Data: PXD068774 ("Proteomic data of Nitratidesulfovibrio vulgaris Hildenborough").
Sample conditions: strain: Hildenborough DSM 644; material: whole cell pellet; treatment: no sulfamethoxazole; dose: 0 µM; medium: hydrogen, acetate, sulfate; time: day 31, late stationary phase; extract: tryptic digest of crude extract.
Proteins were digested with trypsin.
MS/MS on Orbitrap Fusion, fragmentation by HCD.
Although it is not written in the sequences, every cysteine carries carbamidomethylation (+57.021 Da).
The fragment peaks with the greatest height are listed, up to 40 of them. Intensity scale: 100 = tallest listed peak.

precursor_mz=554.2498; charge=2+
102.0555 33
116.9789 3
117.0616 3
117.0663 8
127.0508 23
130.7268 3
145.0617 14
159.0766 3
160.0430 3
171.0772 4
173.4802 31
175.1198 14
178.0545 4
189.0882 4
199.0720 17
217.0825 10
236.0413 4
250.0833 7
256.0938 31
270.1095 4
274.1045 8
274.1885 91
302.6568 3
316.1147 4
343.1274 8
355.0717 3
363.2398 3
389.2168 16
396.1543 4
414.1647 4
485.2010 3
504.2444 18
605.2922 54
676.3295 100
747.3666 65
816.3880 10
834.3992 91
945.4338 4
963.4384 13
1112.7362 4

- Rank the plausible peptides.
    GSESAATDDVR (secure)

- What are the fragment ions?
  102.0555: imm(E)
117.0663: a2
127.0508: b2-H2O
145.0617: b2
159.0766: SA internal
175.1198: y1
189.0882: SE-CO internal
199.0720: SE-H2O internal
217.0825: SE internal
256.0938: b3-H2O
274.1045: b3
274.1885: y2
343.1274: b4-H2O
389.2168: y3
414.1647: b5-H2O
485.2010: b6-H2O
504.2444: y4
605.2922: y5
676.3295: y6
747.3666: y7
816.3880: y8-H2O
834.3992: y8
945.4338: y9-H2O
963.4384: y9

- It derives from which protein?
  Phage shock protein B (DVU_2987, Q726W9), residues 49 to 59.

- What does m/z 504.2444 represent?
  m/z 504.2444 is y4: the last 4 residues (DDVR), charge 1+.

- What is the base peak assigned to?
  The signal at m/z 676.3295 corresponds to y6, namely the last 6 residues (ATDDVR), charge 1+.

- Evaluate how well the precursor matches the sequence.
  By calculation the m/z is 554.2493, which means an error of +0.9 ppm.